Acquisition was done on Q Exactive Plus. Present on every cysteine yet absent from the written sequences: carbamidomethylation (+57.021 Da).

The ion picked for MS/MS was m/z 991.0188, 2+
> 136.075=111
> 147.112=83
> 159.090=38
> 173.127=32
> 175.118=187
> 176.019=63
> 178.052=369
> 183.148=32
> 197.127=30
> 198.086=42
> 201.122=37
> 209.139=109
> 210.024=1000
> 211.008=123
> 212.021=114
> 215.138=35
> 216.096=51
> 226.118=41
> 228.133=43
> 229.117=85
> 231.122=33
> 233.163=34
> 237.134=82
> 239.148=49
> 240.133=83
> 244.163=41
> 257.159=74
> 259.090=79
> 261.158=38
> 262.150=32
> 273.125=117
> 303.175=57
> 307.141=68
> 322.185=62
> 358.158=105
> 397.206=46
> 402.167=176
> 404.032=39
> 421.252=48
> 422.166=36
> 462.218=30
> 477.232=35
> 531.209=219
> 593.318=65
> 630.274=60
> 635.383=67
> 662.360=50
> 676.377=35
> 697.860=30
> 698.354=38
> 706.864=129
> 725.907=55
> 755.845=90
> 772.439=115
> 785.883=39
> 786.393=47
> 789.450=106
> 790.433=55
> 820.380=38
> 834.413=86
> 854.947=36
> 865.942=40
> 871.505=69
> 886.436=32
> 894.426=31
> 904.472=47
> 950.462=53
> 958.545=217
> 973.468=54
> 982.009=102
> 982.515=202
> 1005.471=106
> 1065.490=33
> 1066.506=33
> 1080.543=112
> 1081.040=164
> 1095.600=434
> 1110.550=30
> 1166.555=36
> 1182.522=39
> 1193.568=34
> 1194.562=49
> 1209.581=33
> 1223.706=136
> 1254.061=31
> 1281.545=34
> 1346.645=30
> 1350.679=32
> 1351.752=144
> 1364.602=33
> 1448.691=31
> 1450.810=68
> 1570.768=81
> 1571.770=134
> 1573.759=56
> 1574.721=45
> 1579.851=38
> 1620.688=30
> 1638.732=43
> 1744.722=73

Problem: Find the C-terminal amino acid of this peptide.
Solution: That is arginine (R).

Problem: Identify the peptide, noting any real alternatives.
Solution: [+42.0106]-MVEEVQKHSVHTLVFR, probability 99%

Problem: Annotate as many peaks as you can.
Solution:
175.118: y1
273.125: b2
322.185: y2
358.158: int(VEE)
402.167: b3
421.252: y3
531.209: b4
630.274: b5
635.383: y5
676.377: y11++
725.907: y12++
772.439: y6
790.433: y13++
854.947: y14++
871.505: y7
886.436: b7
904.472: y15++
958.545: y8
982.009: parent-H2O++
982.515: parent-NH3++
1005.471: b8-H2O
1095.600: y9
1209.581: b10
1223.706: y10
1346.645: b11
1351.752: y11
1450.810: y12
1579.851: y13